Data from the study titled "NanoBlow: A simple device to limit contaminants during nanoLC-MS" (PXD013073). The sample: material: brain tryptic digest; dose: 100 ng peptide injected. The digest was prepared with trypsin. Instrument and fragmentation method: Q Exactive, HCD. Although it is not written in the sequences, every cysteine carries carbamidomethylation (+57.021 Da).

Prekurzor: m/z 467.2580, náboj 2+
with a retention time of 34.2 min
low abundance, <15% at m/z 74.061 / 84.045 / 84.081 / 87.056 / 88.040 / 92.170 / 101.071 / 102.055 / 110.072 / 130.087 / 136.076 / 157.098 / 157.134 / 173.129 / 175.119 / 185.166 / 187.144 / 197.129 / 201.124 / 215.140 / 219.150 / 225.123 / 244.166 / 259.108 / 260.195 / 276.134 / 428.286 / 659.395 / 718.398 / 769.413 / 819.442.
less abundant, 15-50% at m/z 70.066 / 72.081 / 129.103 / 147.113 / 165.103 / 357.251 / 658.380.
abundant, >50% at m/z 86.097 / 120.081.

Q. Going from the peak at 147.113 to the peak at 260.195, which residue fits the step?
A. The gap amounts to 113.082; the matching residue is leucine or isoleucine (L/I) at residue mass 113.084.

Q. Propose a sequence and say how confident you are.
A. FQTEAPLK (99%)

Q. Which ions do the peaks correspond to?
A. 70.066 -> immonium P | 74.061 -> immonium T | 84.045 -> immonium E-H2O | 84.081 -> immonium K-NH3 | 86.097 -> immonium L/I | 101.071 -> immonium Q | 102.055 -> immonium E | 120.081 -> immonium F | 129.103 -> y1-H2O | 130.087 -> y1-NH3 | 147.113 -> y1 | 259.108 -> b2-NH3 | 260.195 -> y2 | 276.134 -> b2 | 357.251 -> y3 | 428.286 -> y4 | 658.380 -> y6 | 769.413 -> y7-NH3